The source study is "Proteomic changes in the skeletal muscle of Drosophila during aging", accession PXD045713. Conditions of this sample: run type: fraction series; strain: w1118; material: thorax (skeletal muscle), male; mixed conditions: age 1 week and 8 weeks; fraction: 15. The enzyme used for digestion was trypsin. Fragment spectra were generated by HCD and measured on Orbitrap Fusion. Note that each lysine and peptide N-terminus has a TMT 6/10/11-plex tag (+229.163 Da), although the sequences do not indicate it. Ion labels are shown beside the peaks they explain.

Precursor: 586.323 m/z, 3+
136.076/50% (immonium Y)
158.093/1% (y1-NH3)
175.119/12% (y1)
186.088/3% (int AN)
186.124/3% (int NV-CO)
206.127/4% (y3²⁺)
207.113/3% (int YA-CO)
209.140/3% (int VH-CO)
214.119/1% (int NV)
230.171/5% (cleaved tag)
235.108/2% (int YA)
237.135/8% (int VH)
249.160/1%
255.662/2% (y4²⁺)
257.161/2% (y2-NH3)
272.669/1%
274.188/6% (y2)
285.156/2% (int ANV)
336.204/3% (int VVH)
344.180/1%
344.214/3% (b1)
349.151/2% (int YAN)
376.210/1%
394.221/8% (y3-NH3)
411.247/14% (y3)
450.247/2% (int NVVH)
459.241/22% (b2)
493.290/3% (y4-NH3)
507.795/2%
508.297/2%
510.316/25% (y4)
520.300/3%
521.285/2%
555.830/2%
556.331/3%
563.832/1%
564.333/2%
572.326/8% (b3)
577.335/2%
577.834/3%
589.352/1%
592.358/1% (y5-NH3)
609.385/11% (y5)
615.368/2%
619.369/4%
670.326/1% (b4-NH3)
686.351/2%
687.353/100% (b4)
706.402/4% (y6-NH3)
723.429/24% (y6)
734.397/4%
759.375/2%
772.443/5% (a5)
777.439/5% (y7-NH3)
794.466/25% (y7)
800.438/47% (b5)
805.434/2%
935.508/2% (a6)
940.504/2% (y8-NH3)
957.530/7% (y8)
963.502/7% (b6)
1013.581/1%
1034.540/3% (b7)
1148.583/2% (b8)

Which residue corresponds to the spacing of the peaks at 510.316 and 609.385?
The residue matching the gap of 99.069 is valine (V), residue mass 99.068.

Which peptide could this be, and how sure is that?
1) NDLDLYANVVHVR (secure)

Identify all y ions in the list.
y1, y2, y3, y4, y5, y6, y7 and y8.